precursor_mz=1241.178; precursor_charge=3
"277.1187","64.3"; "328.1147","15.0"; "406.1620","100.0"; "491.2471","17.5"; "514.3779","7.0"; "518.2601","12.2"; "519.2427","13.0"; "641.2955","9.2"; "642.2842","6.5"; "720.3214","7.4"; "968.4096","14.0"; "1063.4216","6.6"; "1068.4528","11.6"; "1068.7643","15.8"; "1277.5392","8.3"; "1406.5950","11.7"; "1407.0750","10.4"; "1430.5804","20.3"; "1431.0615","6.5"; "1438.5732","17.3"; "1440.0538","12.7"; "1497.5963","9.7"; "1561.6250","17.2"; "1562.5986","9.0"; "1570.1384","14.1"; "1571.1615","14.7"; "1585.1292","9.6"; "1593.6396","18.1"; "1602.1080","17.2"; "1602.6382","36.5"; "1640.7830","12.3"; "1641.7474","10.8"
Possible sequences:
  FEEIPDDPNNSLDNTENSEHM[Oxidation]NTNNNSDQNEK	0.90
Modifications: oxidation on M21
Matched intensity: 66%
Cleavages seen: 8 of 31
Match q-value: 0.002
Observed mass: 3720.512 Da
Identified fragments:
"277.1187","64.3" <b2+>; "328.1147","15.0" <PDD internal>; "406.1620","100.0" <b3+>; "491.2471","17.5" <a4+>; "514.3779","7.0" <unknown>; "518.2601","12.2" <y4+>; "519.2427","13.0" <b4+>; "641.2955","9.2" <unknown>; "642.2842","6.5" <unknown>; "720.3214","7.4" <y6+>; "968.4096","14.0" <unknown>; "1063.4216","6.6" <unknown>; "1068.4528","11.6" <unknown>; "1068.7643","15.8" <unknown>; "1277.5392","8.3" <y11+>; "1406.5950","11.7" <y25-CH4SO++>; "1407.0750","10.4" <unknown>; "1430.5804","20.3" <unknown>; "1431.0615","6.5" <unknown>; "1438.5732","17.3" <y25++>; "1440.0538","12.7" <unknown>; "1497.5963","9.7" <unknown>; "1561.6250","17.2" <y13+>; "1562.5986","9.0" <unknown>; "1570.1384","14.1" <y28-CH4SO++>; "1571.1615","14.7" <unknown>; "1585.1292","9.6" <unknown>; "1593.6396","18.1" <b28-H2O++>; "1602.1080","17.2" <y28++>; "1602.6382","36.5" <b28++>; "1640.7830","12.3" <unknown>; "1641.7474","10.8" <unknown>

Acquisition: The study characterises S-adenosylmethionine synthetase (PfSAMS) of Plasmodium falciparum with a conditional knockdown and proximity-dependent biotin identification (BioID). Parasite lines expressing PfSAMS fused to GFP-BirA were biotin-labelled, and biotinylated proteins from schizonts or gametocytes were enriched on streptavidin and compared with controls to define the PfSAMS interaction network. Recorded for this sample: organism: Plasmodium falciparum; strain: NF54; extract: streptavidin pull-down of biotinylated proteins; method: nanoLC-MS/MS Orbitrap Exploris 480 DDA positive mode. Digest: trypsin. Fragmentation type: HCD.